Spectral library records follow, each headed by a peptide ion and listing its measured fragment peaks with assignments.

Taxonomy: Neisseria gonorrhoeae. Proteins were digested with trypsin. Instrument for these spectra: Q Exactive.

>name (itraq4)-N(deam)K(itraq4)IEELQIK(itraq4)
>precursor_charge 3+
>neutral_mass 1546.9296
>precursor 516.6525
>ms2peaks
110.072 11
120.081 7
136.076 5
145.109 22 [intact tag]
163.120 26
174.138 8
175.120 6
180.077 12
188.152 8
197.129 6
202.133 18
208.072 6
227.214 62
228.183 11
231.215 75
235.119 5
246.193 5
252.673 7
260.136 17 [b1]
289.213 4
291.215 92 [y1]
294.696 4
301.199 7
321.206 14
343.223 10
349.200 11
387.206 6
404.299 51 [y2]
449.291 4
462.232 5
491.335 12
500.295 5 [y7-NH3 2+]
514.349 12 [y3-H2O]
532.346 38
588.385 33
604.301 7
617.428 37 [a3]
630.359 9
645.432 35
685.438 44
746.469 24 [a4]
751.372 6
759.396 8
774.466 84 [b4]
806.430 6
875.510 30 [a5]
885.508 12
889.531 8
897.449 6
903.507 100 [b5]
984.543 6
1016.598 25 [b6]
1033.637 36
1083.615 11
1089.584 5
1144.650 11 [b7]
1299.688 8
1356.720 4
1385.817 5
1400.732 19
1403.840 14
1529.912 17
1544.839 23
1547.943 28 [precursor]
Estimated probability: 0.98